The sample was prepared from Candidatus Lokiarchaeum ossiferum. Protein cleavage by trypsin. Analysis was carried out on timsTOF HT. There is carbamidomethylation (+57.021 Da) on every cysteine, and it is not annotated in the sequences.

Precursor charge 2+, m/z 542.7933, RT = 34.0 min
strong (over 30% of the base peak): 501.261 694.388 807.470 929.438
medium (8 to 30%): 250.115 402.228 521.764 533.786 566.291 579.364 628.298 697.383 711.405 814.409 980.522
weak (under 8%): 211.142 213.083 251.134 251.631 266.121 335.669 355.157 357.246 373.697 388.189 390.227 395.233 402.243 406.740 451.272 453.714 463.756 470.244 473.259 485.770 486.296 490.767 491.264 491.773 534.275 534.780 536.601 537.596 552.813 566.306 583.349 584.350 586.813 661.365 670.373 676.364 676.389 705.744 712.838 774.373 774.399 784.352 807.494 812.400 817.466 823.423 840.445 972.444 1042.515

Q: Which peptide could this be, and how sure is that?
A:
* NYIDYLRK, 95%

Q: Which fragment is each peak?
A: 250.115 -> a2, 395.233 -> y6-H2O(2+), 485.770 -> y7(2+), 533.786 -> p-H2O(2+), 534.275 -> p-NH3(2+), 534.780 -> p-NH3(2+) isotope, 579.364 -> y4, 676.389 -> y5-H2O, 694.388 -> y5, 807.470 -> y6